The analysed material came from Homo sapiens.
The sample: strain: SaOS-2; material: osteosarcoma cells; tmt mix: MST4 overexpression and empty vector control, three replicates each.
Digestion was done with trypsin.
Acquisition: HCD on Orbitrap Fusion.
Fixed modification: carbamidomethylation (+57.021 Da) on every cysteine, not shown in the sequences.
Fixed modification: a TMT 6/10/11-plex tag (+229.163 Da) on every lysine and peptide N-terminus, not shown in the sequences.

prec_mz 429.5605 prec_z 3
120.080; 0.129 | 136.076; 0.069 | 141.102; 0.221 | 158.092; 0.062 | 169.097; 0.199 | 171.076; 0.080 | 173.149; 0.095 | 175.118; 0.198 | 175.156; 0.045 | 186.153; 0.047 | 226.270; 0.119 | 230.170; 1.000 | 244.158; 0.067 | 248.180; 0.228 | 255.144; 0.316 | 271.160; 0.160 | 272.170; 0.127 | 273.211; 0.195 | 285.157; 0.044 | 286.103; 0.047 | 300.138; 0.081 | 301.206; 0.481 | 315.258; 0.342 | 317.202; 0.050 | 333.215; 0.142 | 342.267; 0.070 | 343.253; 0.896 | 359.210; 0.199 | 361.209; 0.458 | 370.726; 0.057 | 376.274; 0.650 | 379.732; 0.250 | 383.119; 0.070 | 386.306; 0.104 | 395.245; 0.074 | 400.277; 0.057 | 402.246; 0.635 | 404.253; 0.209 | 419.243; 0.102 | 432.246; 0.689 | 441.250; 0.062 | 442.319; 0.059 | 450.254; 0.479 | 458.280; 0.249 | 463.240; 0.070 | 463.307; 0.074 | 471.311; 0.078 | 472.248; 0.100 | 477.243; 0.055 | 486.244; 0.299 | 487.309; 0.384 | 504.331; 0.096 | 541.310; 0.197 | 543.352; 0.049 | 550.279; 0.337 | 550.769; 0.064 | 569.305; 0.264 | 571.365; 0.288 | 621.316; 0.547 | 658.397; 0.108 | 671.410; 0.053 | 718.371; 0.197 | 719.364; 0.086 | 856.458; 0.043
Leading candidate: MAHPAMFPR
Reliability: confident, 99%
Formula: C55[13C]4H92N15[15N]O12S2
Calculated monoisotopic mass: 1285.6627 Da
Explained intensity: 38%
Cleavages seen: 8 of 8
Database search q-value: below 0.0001
From protein: TSC22 domain family protein 1 (TSC22D1, Q15714)
Neutral mass: 1285.660 Da
Identified fragments: Imm-F at 120.080 | y_1-NH3 at 158.092 | y_1 at 175.118 | whole tag at 230.170 | y_2-NH3 at 255.144 | y_2 at 272.170 | b_3(2+) at 285.157 | PAM internal at 300.138 | a_1 at 333.215 | b_1 at 361.209 | a_2 at 404.253 | y_3 at 419.243 | b_2 at 432.246 | a_3 at 541.310 | y_4 at 550.279 | b_3 at 569.305 | y_5 at 621.316 | y_6 at 718.371